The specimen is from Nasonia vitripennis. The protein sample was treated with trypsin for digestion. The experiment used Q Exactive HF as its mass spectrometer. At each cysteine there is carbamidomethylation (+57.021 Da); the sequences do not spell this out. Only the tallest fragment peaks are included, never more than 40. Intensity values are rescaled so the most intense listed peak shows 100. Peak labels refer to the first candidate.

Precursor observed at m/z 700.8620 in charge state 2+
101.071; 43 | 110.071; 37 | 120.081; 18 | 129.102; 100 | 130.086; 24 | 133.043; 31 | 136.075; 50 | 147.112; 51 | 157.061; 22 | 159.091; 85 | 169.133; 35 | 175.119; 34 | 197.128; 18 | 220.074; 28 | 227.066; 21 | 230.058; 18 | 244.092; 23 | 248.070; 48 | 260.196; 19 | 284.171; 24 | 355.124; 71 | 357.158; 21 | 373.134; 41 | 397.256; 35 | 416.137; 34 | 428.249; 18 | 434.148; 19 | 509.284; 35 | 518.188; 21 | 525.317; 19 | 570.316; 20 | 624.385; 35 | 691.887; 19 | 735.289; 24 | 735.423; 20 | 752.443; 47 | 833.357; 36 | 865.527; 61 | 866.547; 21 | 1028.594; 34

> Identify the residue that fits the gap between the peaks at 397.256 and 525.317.
With a residue mass of 128.059, glutamine (Q) matches the gap of 128.061.

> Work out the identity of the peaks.
147.11: y_1 | 260.20: y_2 | 397.26: y_3 | 525.32: y_4 | 624.39: y_5 | 752.44: y_6 | 865.53: y_7 | 1028.59: y_8 | 373.13: b_3 | 129.10: y_1-H2O | 130.09: y_1-NH3 | 735.42: y_6-NH3 | 570.32: y_9-NH3++ | 227.07: b_2-H2O | 355.12: b_3-H2O | 518.19: b_4-H2O | 244.09: internal DQ | 101.07: immonium Q | 110.07: immonium H | 136.08: immonium Y

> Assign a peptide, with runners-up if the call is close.
* EDQYLQVQHLK: near certain

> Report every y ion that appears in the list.
y1, y2, y3, y4, y5, y6, y7 and y8.

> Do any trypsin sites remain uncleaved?
There are none.

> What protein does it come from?
Uncharacterized protein (100115439, A0A7M7M7Q0), residues 339 to 349.

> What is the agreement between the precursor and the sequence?
The calculated m/z equals 700.8621; accordingly, the error equals -0.1 ppm.